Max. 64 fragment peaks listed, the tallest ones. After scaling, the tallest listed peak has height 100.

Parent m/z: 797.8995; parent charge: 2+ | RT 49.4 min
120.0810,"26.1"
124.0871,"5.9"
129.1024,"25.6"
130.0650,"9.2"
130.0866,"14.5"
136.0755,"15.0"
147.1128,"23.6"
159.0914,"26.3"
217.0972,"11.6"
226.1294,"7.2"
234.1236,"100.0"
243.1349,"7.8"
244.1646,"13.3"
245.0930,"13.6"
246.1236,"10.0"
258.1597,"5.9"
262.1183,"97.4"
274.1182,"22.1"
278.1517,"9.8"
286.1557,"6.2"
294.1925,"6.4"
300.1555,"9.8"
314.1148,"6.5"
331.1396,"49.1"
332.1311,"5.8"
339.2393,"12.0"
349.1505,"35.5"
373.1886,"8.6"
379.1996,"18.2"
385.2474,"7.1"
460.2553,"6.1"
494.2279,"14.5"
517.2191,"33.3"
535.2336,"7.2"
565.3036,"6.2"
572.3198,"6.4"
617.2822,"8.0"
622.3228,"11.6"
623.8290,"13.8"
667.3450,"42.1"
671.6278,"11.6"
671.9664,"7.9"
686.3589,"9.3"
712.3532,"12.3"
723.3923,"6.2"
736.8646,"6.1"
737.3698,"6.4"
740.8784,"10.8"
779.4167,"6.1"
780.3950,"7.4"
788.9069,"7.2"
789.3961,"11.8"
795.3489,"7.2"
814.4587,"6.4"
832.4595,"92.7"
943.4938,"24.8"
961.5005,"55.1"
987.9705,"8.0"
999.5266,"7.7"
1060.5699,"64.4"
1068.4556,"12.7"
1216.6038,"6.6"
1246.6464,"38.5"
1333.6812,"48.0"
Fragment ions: {"147.11": "y_1 +K", "278.15": "y_2 +M", "379.20": "y_3 +T", "494.23": "y_4 +D", "622.32": "y_5 +K", "832.46": "y_7 +PL", "961.50": "y_8 +E", "1060.57": "y_9 +V", "1246.65": "y_10 +W", "623.83": "y_10 2+", "1333.68": "y_11 +S", "667.35": "y_11 2+", "740.88": "y_12 2+ +F", "262.12": "b_2 +NF", "349.15": "b_3 +S", "535.23": "b_4 +W", "1216.60": "b_10", "129.10": "y_1-H2O", "130.09": "y_1-NH3", "943.49": "y_8-H2O", "245.09": "b_2-NH3", "331.14": "b_3-H2O", "517.22": "b_4-H2O", "234.12": "a_2", "246.12": "internal SW-CO", "258.16": "internal WV-CO", "274.12": "internal SW", "286.16": "internal WV", "339.24": "internal PLK", "373.19": "internal SWV", "686.36": "internal PLKDTM", "120.08": "immonium F", "159.09": "immonium W"}
Possible peptides:
* NFSWVEPLKDTMK (prob. 99%)
Elemental formula: C73H111N17O21S | Precursor error: -1.0 ppm | Intensity explained: 79% | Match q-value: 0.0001 | Protein: Fatty acid synthase (PSYICH_LOCUS15116, A0A9P0DBQ1) | Position in protein: 1315-1327 | Organism: Psylliodes chrysocephalus | Measured neutral mass: 1593.784 Da | Residues the ladder does not order: P7-L8

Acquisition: The sample was obtained from Psylliodes chrysocephalus. Recorded for this sample: material: whole body, adult females (pool of 4). The proteins underwent trypsin digestion. MS/MS on Q Exactive, fragmentation by HCD.